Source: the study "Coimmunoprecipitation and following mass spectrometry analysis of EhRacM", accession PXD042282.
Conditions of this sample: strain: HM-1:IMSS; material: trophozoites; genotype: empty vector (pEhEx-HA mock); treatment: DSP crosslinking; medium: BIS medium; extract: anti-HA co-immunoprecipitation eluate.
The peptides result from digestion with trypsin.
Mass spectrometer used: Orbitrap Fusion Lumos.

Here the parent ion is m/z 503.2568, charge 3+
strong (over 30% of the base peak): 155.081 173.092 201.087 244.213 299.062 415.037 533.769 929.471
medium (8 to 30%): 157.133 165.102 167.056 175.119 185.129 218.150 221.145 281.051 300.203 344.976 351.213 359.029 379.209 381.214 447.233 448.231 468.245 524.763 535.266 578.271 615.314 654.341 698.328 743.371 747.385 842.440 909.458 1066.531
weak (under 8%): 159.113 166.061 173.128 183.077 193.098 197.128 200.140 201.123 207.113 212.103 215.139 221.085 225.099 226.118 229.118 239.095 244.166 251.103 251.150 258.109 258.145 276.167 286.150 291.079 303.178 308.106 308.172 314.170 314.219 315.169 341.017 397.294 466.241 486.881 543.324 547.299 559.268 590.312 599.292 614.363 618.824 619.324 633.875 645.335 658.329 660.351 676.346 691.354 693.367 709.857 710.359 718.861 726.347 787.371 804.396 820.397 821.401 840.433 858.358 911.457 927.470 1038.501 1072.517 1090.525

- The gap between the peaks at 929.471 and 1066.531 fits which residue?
  Between the peaks lies a gap of 137.060, matching histidine (H), for which the residue mass is 137.059.

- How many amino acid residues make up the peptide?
  Peptide length = 14 residues.

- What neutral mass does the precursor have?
  (m/z − 1.00728) × 3 = 1506.749 Da.

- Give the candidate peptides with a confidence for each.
  AEAGIHSVQFSYAK [99%]

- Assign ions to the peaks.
  a2	173.092
b2-H2O	183.077
y2-H2O	200.140
b2	201.087
y2-NH3	201.123
y2	218.150
int HS	225.099
int SY	251.103
int IH	251.150
int EAG	258.109
int GIH	308.172
int SVQ	315.169
int AGIH	379.209
y3	381.214
y4	468.245
y9-H2O++	524.763
y9++	533.769
y10++	590.312
y5	615.314
y11++	618.824
y11++ 13C	619.324
y12-H2O++	645.335
y12++	654.341
y13-H2O++	709.857
y13-H2O++ 13C	710.359
y13++	718.861
y6-NH3	726.347
y6	743.371
b8-H2O	747.385
y7	842.440
y8-H2O	911.457
y8	929.471
y9	1066.531

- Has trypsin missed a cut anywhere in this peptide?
  Count: 0.

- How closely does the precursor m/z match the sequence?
  Theory gives m/z 503.2562; the error is then +1.2 ppm.

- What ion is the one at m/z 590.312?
  Identity of m/z 590.312: y10++ - the last 10 residues (IHSVQFSYAK), charge 2+.